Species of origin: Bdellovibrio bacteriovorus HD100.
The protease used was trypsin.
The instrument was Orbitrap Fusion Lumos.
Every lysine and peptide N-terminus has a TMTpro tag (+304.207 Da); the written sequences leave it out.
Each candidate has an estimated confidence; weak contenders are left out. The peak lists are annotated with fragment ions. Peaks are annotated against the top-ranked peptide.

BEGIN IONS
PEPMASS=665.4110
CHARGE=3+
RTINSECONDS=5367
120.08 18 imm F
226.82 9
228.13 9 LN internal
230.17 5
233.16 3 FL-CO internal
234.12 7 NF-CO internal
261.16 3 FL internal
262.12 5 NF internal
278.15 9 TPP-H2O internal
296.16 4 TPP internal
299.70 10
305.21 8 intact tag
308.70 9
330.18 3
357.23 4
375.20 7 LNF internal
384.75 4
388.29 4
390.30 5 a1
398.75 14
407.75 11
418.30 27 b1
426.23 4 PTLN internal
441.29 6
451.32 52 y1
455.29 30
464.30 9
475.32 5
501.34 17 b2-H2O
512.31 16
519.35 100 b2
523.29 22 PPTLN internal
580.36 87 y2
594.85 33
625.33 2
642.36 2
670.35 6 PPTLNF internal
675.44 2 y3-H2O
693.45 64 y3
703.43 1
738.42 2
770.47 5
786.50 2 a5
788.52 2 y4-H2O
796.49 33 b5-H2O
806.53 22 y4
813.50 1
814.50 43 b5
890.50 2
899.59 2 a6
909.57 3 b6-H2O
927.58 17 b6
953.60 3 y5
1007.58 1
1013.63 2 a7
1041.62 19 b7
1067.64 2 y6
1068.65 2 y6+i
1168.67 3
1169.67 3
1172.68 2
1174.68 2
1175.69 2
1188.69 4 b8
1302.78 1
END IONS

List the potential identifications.
ITPPTLNFLIEK
Conf.: 0.99
Lower-ranked matches: -

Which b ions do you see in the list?
b1, b2, b5, b6, b7 and b8.

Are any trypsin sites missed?
No missed cleavages.

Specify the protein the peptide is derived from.
Cell division inhibitor SULA (sulA, Q6ML18), residues 332 to 343.